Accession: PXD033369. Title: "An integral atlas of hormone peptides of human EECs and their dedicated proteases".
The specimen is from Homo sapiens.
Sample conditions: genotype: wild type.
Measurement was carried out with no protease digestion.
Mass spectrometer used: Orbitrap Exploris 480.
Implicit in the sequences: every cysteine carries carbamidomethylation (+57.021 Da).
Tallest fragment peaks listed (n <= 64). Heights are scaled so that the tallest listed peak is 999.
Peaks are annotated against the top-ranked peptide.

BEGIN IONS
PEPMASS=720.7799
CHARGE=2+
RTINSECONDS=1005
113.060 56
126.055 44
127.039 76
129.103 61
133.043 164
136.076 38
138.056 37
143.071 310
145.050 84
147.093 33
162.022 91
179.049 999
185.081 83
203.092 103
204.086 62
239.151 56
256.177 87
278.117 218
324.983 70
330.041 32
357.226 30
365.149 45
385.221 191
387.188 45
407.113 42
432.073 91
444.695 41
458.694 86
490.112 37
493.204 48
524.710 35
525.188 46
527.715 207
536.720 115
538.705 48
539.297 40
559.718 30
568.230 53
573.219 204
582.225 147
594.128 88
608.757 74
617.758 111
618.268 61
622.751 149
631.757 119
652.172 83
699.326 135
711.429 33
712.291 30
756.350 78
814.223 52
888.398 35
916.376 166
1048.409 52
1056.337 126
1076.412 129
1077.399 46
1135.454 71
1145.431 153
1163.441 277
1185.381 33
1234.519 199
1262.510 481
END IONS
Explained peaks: 133.04 (imm(C(cam))), 179.05 (y1), 239.15 (b2-NH3), 256.18 (b2), 278.12 (y2), 357.23 (a3), 365.15 (y3), 385.22 (b3), 458.69 (b8++), 525.19 (y4), 538.71 (b9++), 539.30 (b5), 573.22 (b10-H2O++), 582.23 (b10++), 622.75 (b11-H2O++), 631.76 (b11++), 699.33 (b6), 756.35 (b7), 916.38 (b8), 1048.41 (a9), 1056.34 (y9), 1076.41 (b9), 1135.45 (a10), 1145.43 (b10-H2O), 1163.44 (b10), 1185.38 (y10), 1234.52 (a11), 1262.51 (b11)
Call: VREPGCGCCSVC (confidence 0.99)
Formula: C53H89N19O20S4 | Calculated mass: 1439.5414 Da | Precursor error: +2.7 ppm | Matched intensity: 64% | Bond coverage: 9 of 11 | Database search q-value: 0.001 | Organism: Homo sapiens | Precursor neutral mass: 1439.545 Da | Order not shown by the fragments: V1-R2, P4-G5